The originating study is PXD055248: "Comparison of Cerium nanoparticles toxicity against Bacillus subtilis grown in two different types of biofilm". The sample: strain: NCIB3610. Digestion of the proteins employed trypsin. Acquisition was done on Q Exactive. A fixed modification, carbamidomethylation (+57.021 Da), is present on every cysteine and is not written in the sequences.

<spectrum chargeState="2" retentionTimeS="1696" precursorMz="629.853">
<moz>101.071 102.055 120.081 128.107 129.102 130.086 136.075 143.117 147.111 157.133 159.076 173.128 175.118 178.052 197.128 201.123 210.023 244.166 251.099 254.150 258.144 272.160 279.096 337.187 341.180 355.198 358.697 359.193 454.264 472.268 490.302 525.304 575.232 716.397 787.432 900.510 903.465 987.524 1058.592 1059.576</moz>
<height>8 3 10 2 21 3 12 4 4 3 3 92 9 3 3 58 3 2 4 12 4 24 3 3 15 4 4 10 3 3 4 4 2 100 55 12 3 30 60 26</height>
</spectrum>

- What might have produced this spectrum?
  TVASLAPETTIR (very high, 99%)

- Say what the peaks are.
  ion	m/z
imm. E	102.06
internal AS	159.08
a2	173.13
y1	175.12
b2	201.12
a3	244.17
b3-H2O	254.15
internal VAS	258.14
b3	272.16
b4-H2O	341.18
y6 2+	358.70
b4	359.19
b5-H2O	454.26
b5	472.27
y4	490.30
b6-H2O	525.30
y6	716.40
y7	787.43
y8	900.51
y10	1058.59

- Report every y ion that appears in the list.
  y1, y4, y6, y7, y8 and y10.

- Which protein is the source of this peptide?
  4-hydroxy-tetrahydrodipicolinate synthase (dapA, Q04796), residues 140 to 151.

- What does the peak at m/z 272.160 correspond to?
  The ion b3 gives the peak at m/z 272.160; it corresponds to the first 3 residues (TVA), charge 1+.

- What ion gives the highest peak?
  m/z 716.397 = y6; the last 6 residues (PETTIR), charge 1+.